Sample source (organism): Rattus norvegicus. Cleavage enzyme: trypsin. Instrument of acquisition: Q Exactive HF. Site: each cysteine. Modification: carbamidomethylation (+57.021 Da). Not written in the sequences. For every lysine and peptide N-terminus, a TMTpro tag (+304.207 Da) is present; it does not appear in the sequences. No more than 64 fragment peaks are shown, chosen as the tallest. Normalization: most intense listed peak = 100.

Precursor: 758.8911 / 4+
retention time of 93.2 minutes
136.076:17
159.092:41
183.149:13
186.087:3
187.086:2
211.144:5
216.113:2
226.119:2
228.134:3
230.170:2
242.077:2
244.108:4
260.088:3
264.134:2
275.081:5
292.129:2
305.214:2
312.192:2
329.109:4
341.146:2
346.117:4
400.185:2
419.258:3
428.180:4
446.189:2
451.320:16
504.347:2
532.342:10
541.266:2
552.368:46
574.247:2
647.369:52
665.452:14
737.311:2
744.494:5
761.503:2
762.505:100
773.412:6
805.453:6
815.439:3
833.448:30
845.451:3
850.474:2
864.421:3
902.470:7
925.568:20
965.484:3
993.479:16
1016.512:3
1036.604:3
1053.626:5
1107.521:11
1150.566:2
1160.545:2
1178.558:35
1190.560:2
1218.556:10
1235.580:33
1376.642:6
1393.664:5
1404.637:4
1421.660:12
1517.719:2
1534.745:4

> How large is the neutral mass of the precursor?
Computed: 3031.535 Da. Method: (m/z − 1.00728) × 4.

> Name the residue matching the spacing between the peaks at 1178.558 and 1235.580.
The match is glycine (G): gap 57.022, residue mass 57.021.

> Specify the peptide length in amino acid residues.
The peptide is 22 residues long.

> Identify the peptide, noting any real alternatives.
GGLDWCNAGWLSDGSVQYPITK
Posterior probability: 0.99

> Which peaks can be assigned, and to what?
imm. Y = 136.076, imm. W = 159.092, internal PI-CO = 183.149, internal NA = 186.087, internal PI = 211.144, internal GW-CO = 216.113, internal VQ = 228.134, internal SDG-H2O = 242.077, internal GW = 244.108, internal SDG = 260.088, internal QY-CO = 264.134, internal CN = 275.081, internal QY = 292.129, intact tag = 305.214, internal PIT = 312.192, internal CNA = 346.117, b2 = 419.258, y1 = 451.320, a3 = 504.347, b3 = 532.342, y2 = 552.368, b4 = 647.369, y3 = 665.452, y4-H2O = 744.494, y4 = 762.505, a5 = 805.453, b5-H2O = 815.439, b5 = 833.448, y5 = 925.568, a6 = 965.484, b6 = 993.479, y6-NH3 = 1036.604, y6 = 1053.626, b7 = 1107.521, a8 = 1150.566, b8-H2O = 1160.545, b8 = 1178.558, b9-NH3 = 1218.556, b9 = 1235.580, a10 = 1393.664, b10-NH3 = 1404.637, b10 = 1421.660, b11-NH3 = 1517.719, b11 = 1534.745